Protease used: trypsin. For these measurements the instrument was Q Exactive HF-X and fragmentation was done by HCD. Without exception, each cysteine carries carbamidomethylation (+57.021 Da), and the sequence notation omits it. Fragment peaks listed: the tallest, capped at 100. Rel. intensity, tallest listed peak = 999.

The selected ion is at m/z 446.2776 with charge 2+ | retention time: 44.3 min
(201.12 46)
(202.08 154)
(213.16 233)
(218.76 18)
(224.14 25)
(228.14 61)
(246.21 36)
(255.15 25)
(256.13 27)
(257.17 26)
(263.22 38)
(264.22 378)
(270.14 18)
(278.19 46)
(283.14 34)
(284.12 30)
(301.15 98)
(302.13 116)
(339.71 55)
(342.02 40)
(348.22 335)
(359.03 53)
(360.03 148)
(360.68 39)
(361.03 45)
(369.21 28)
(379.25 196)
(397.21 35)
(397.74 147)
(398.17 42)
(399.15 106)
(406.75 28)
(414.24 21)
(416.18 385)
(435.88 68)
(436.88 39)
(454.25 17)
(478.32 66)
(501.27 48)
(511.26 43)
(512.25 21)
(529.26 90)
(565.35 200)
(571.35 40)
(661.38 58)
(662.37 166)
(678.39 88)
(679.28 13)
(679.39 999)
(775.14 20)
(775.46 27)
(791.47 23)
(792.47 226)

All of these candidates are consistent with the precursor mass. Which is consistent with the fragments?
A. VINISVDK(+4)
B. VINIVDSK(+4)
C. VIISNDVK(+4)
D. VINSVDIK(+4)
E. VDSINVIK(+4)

Answer: D (VINSVDIK(+4)). The b and y ions that match come to 4 for A, 4 for B, 3 for C, 8 for D and 4 for E.

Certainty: high
Matched peaks: 202.08 int(NS), 213.16 b2, 228.14 int(IN), 246.21 y2-H2O, 264.22 y2, 283.14 int(NSV-H2O), 284.12 int(SVD-H2O), 301.15 int(NSV), 302.13 int(SVD), 379.25 y3, 397.21 b4-NH3, 414.24 b4, 416.18 int(NSVD), 478.32 y4, 565.35 y5, 661.38 y6-H2O, 662.37 y6-NH3, 679.39 y6, 792.47 y7